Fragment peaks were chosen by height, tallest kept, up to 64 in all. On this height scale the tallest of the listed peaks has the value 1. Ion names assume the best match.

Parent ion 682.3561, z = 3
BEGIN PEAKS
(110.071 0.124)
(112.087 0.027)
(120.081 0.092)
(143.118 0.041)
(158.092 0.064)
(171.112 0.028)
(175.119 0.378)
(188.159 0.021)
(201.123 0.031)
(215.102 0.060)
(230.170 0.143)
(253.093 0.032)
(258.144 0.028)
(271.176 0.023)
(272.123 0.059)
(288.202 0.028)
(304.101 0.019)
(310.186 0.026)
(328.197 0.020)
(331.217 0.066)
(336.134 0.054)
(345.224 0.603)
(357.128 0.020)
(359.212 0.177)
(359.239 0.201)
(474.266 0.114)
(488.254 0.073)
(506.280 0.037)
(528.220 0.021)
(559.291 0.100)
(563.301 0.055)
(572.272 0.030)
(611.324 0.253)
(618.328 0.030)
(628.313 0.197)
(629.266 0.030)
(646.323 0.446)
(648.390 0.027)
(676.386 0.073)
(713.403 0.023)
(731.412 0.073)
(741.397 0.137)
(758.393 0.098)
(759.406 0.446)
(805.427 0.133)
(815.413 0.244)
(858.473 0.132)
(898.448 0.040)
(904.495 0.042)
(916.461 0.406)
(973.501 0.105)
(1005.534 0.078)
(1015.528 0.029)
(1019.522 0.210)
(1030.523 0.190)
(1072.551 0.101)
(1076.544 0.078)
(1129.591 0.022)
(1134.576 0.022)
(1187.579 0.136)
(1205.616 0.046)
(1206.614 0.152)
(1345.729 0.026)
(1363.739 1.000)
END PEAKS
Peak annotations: 175.119: y1, 288.202: y2, 359.239: y3, 474.266: y4, 611.324: y5, 758.393: y6, 815.413: y7, 916.461: y8, 1015.528: y9, 1072.551: y10, 1187.579: y11, 359.212: b1, 488.254: b2, 559.291: b3, 646.323: b4, 759.406: b5, 858.473: b6, 973.501: b7, 1030.523: b8, 1129.591: b9, 158.092: y1-NH3, 271.176: y2-NH3, 898.448: y8-H2O, 628.313: b4-H2O, 741.397: b5-H2O, 331.217: a1, 618.328: a4, 731.412: a5, 201.123: internal-SL, 215.102: internal-VD, 253.093: internal-HD, 258.144: internal-GVT, 272.123: internal-VDG, 110.071: imm. H, 112.087: imm. R-NH3, 120.081: imm. F, 230.170: whole tag
Proposed peptide: [TMT6plex]-EEASLVDGVTGFHDAIR, near certain
PTMs: a TMT 6/10/11-plex tag on the N-terminus
Calculated mass: 2044.0428 Da
Precursor mass error: +1.8 ppm
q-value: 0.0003

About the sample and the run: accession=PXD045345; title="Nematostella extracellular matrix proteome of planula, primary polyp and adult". Taxonomy: Nematostella vectensis. Sample details: material: decellularized mesoglea (extracellular matrix). Proteolysis: trypsin. The mass spectrometer used for acquisition was Q Exactive.